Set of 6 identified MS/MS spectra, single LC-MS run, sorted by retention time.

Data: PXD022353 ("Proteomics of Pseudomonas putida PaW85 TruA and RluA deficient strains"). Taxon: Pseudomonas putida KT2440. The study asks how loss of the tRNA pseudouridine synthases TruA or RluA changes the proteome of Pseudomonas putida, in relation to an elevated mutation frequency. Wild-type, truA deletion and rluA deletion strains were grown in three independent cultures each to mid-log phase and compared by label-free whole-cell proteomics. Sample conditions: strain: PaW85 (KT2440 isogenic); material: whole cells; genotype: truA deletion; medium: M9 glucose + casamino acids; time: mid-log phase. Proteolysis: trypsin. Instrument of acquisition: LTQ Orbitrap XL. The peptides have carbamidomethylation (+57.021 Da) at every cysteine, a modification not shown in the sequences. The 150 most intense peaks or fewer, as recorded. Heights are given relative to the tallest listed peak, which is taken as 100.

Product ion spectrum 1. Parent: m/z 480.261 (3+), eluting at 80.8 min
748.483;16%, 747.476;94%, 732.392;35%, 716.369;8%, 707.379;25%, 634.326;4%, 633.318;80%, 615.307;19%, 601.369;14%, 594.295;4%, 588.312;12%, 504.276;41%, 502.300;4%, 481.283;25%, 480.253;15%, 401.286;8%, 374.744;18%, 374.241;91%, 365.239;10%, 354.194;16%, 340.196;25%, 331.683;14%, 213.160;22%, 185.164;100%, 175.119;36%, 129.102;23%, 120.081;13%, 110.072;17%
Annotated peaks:
m/z 175.119: y1+
m/z 504.276: y4+
m/z 633.318: y5+
m/z 732.392: y6+
m/z 594.295: b5+
m/z 707.379: b6+
m/z 354.194: b6++
m/z 615.307: y5-H2O+
m/z 110.072: imm H
m/z 634.326: y5+ isotope
Best hit: KHAQELVESLER
Probability correct: 0.90
Molecular formula: C61H103N19O21

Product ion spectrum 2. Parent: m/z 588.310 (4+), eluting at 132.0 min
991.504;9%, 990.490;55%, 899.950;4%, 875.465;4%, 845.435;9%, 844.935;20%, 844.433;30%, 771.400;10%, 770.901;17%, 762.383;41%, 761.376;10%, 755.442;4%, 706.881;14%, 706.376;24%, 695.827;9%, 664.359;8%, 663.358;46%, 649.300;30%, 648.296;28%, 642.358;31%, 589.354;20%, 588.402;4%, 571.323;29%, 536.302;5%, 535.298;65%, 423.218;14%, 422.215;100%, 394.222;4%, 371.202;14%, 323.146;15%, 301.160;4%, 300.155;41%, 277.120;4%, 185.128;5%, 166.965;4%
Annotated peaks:
m/z 371.202: y3+
m/z 571.323: y5+
m/z 642.358: y6+
m/z 755.442: y7+
m/z 706.376: y13++
m/z 770.901: y14++
m/z 844.433: y15++
m/z 323.146: b3+
m/z 422.215: b4+
m/z 535.298: b5+
m/z 663.358: b6+
m/z 762.383: y14-NH3++
m/z 899.950: y16-NH3++
m/z 394.222: a4+
m/z 185.128: internal LA
m/z 277.120: internal FE
m/z 423.218: b4+ isotope
m/z 536.302: b5+ isotope
m/z 664.359: b6+ isotope
m/z 706.881: y13++ isotope
m/z 771.400: y14++ isotope
m/z 844.935: y15++ isotope
m/z 845.435: y15++ 2nd isotope
Best hit: HGQVLQFELDKDGQLASLHSK
Probability correct: 0.99
Molecular formula: C103H164N30O33

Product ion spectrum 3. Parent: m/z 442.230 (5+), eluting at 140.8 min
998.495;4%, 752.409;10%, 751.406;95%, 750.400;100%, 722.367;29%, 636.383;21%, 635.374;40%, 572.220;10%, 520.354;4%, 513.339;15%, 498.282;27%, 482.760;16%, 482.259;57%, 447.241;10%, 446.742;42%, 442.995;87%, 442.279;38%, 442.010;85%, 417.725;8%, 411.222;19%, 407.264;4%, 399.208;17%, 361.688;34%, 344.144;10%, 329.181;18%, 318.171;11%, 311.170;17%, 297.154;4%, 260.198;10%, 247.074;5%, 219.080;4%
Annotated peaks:
m/z 399.208: y3+
m/z 498.282: y4+
m/z 318.171: y5++
m/z 722.367: y6+
m/z 361.688: y6++
m/z 411.222: y7++
m/z 446.742: y8++
m/z 482.259: y9++
m/z 998.495: b9+
m/z 329.181: internal AAVS
m/z 344.144: internal EDV
m/z 572.220: internal PTEED
m/z 447.241: y8++ isotope
m/z 482.760: y9++ isotope
Best hit: GKLQPTEEDVFAAVSHVHSR
Probability correct: 0.90
Molecular formula: C96H151N29O31

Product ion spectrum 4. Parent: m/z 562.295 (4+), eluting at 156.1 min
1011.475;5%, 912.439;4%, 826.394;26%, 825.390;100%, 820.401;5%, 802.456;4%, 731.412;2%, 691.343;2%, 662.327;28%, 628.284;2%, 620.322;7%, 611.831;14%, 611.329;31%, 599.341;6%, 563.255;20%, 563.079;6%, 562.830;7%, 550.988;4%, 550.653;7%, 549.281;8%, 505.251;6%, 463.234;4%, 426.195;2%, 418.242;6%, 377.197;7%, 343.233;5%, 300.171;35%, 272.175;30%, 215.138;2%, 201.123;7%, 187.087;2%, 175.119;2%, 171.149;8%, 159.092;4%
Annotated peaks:
m/z 175.119: y1+
m/z 505.251: y4+
m/z 731.412: y6+
m/z 802.456: y7+
m/z 611.329: y11++
m/z 628.284: b5+
m/z 912.439: b8+
m/z 159.092: imm W
m/z 611.831: y11++ isotope
Best hit: NTHQFINGLPANHALLWGSR
Probability correct: 0.90
Molecular formula: C101H152N32O27
Another precursor seems to contribute: IWYVADAMR, charge 2, m/z 562.78; its peaks: b2+ 300.171, y3+ 377.197, b3+ 463.234, y6+ 662.327, y7+ 825.390, y8+ 1011.475

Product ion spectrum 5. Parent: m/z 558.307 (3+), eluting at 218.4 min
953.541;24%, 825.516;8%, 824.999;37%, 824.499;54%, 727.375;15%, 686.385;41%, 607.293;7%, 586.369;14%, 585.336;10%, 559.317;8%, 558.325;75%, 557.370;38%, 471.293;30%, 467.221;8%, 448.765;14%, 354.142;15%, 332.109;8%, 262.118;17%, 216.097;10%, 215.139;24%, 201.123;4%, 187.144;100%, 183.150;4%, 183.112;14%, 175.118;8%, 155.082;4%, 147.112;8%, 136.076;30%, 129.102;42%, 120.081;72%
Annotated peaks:
m/z 147.112: y1+
m/z 471.293: y5+
m/z 585.336: y6+
m/z 686.385: y7+
m/z 448.765: y9++
m/z 953.541: y10+
m/z 215.139: b2+
m/z 607.293: b5+
m/z 129.102: y1-H2O+
m/z 187.144: a2+
m/z 155.082: internal GP
m/z 216.097: internal TN
m/z 262.118: internal FN
m/z 120.081: imm F
Best hit: TLFNMLGPLTNPAGVK
Probability correct: 0.99
Molecular formula: C76H125N19O21S

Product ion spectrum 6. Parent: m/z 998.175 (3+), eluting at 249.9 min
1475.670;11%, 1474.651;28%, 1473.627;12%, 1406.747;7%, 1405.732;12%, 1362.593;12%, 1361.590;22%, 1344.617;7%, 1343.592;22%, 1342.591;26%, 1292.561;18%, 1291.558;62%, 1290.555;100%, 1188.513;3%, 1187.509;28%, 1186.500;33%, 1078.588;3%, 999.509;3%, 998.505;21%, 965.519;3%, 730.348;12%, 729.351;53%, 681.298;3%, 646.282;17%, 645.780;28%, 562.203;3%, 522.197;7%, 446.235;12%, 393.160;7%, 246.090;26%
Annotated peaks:
m/z 446.235: y4+
m/z 729.351: y7+
m/z 1290.555: y12+
m/z 645.780: y12++
m/z 1361.590: y13+
m/z 681.298: y13++
m/z 1474.651: y14+
m/z 965.519: b9+
m/z 1078.588: b10+
m/z 1405.732: b14+
m/z 646.282: y12++ isotope
m/z 1291.558: y12+ isotope
m/z 1292.561: y12+ 2nd isotope
m/z 1362.593: y13+ isotope
m/z 1406.747: b14+ isotope
Best hit: LAGSYVNFLIVNGGIIAPSFDDPADAEAR
Probability correct: 0.90
Molecular formula: C135H206N34O43